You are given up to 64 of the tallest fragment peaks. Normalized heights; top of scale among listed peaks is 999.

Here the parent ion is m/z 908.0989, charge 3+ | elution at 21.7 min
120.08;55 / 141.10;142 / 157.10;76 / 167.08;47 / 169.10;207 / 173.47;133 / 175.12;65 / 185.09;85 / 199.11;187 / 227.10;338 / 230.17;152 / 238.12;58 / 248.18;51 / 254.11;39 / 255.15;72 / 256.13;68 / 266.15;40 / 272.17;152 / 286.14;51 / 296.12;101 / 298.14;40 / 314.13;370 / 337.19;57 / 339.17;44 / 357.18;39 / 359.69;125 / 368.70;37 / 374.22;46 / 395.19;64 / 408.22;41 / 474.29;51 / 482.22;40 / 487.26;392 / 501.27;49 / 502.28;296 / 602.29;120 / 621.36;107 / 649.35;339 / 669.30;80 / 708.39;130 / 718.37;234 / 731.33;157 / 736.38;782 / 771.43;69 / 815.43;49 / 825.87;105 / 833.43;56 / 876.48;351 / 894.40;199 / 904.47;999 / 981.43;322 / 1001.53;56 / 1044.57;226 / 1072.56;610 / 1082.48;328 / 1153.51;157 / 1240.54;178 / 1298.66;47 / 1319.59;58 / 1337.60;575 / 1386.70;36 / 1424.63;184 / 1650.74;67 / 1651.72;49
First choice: [+229.1629]-SGQFSPAPAPESPSATSYEDSQPR
Posterior probability: 0.99
Other possibilities: -
Mods: a TMT 6/10/11-plex tag on the N-terminus; Elemental formula: C114[13C]4H177N30[15N]O43; Calculated monoisotopic mass: 2721.2721 Da; Mass error: +1.0 ppm; Share of listed intensity explained: 93%; Bonds covered: 20 of 23; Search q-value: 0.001; Measured neutral mass: 2721.275 Da
Explained peaks: 175.12 y1; 272.17 y2; 487.26 y4; 602.29 y5; 731.33 y6; 894.40 y7; 981.43 y8; 1082.48 y9; 1153.51 y10; 1240.54 y11; 1337.60 y12; 669.30 y12^2; 1424.63 y13; 1650.74 y15; 825.87 y15^2; 374.22 b2; 502.28 b3; 649.35 b4; 736.38 b5; 833.43 b6; 904.47 b7; 1001.53 b8; 1072.56 b9; 1298.66 b11; 255.15 y2-17; 1319.59 y12-18; 718.37 b5-18; 815.43 b6-18; 474.29 a3; 621.36 a4; 708.39 a5; 876.48 a7; 1044.57 a9; 141.10 int. PA-28; 157.10 int. SP-28; 167.08 int. SP-18; 169.10 int. PA; 185.09 int. SP; 199.11 int. PE-28; 227.10 int. PE; 238.12 int. SPA-18; 256.13 int. SPA; 266.15 int. PAP; 296.12 int. PES-18; 298.14 int. APE; 314.13 int. PES; 337.19 int. PAPA; 357.18 int. PSAT; 395.19 int. PAPE; 482.22 int. PAPES; 120.08 immonium F; 230.17 tag ion

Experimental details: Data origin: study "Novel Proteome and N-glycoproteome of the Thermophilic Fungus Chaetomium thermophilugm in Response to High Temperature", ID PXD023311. Origin (species): Thermochaetoides thermophila. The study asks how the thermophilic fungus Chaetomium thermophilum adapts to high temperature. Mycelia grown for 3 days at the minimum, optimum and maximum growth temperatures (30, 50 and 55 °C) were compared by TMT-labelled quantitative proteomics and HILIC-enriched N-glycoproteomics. Cleaved with trypsin. Acquisition: HCD on Q Exactive Plus.